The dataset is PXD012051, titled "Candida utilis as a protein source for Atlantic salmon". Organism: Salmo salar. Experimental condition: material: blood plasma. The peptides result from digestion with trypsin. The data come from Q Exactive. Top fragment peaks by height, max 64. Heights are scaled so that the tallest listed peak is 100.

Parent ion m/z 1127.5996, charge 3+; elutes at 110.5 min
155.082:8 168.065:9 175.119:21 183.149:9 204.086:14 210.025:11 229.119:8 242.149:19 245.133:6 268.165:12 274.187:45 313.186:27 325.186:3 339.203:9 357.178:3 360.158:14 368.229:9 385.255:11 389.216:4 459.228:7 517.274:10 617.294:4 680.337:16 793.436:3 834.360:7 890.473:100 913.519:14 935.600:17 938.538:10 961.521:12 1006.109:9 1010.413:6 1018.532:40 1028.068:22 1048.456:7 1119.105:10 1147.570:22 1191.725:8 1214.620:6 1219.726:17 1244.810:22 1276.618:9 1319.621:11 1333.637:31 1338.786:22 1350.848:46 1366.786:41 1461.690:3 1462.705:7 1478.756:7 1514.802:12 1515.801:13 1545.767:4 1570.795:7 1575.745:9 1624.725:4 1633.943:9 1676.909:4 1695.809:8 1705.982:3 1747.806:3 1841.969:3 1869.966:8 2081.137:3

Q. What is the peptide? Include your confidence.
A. LQALLNERPLAFPGLATNQGEEGAPLYQDVR (0.90)

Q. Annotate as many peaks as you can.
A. 175.12 [y1] | 274.19 [y2] | 389.22 [y3] | 517.27 [y4] | 680.34 [y5] | 890.47 [y7] | 961.52 [y8] | 1018.53 [y9] | 1147.57 [y10] | 1276.62 [y11] | 1333.64 [y12] | 1461.69 [y13] | 1575.75 [y14] | 1747.81 [y16] | 242.15 [b2] | 313.19 [b3] | 938.54 [b8] | 1219.73 [b11] | 1366.79 [b12] | 1633.94 [b15] | 1545.77 [b29-NH3++] | 1191.73 [a11] | 1338.79 [a12] | 155.08 [int(PG)] | 268.17 [int(PGL)] | 339.20 [int(PGLA)] | 357.18 [int(LNE)] | 617.29 [int(PLYQD)]

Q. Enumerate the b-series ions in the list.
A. b2, b3, b8, b11, b12 and b15.

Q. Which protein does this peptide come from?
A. Multiple inositol polyphosphate phosphatase 1 (LOC106577007, A0A1S3N460), residues 415 to 445.

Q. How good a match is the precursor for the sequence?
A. With a calculated m/z of 1127.5914, the error comes to +7.2 ppm.

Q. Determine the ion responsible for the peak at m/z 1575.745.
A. You are looking at y14 at m/z 1575.745, which corresponds to the last 14 residues (NQGEEGAPLYQDVR), charge 1+.